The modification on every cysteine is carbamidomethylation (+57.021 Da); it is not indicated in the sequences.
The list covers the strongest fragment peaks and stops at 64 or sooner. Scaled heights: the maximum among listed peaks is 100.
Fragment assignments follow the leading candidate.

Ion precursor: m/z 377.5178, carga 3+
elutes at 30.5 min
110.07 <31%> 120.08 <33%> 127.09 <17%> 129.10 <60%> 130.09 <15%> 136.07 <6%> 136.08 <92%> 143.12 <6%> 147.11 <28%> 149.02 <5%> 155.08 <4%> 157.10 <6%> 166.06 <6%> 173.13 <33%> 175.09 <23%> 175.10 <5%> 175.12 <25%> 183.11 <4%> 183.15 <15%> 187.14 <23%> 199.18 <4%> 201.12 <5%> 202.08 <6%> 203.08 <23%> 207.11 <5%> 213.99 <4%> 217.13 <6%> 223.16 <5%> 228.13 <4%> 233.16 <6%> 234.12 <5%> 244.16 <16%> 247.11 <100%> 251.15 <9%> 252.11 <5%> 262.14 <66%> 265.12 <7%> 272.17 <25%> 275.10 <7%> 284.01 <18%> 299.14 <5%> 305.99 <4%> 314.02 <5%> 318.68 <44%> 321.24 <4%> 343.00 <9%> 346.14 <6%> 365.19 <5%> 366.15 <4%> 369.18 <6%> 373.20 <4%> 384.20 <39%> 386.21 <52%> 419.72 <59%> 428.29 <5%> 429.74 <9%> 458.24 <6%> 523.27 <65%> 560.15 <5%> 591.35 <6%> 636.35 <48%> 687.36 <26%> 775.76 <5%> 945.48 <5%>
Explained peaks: y1 +R at 175.12; y2 +P at 272.17; y3 +N at 386.21; y4 +H at 523.27; y4^2+ at 262.14; y5 +L at 636.35; y5^2+ at 318.68; y6^2+ +M at 384.20; y7^2+ +A at 419.72; y3-17 at 369.18; b2-18 at 275.10; b3-18 at 346.14; a2 at 265.12; int AM-28 at 175.09; int AM at 203.08; int LH-28 at 223.16; int LH at 251.15; int HN at 252.11; int LHN at 365.19; int YAM at 366.15; imm(H) at 110.07; imm(Y) at 136.08
Shortlist:
- EYAMLHNPR [almost certain]
Calculated monoisotopic mass: 1129.5339 Da
Precursor error: -2.0 ppm
Intensity explained: 55%
Cleavages seen: 7 of 8
Source protein: Histone-lysine N-methyltransferase EZH1 (EZH1, Q92800)
Position in protein: 346-354
Measured neutral mass: 1129.532 Da

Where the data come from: The sample is from Homo sapiens. The digesting enzyme was trypsin. Peptides were fragmented with HCD.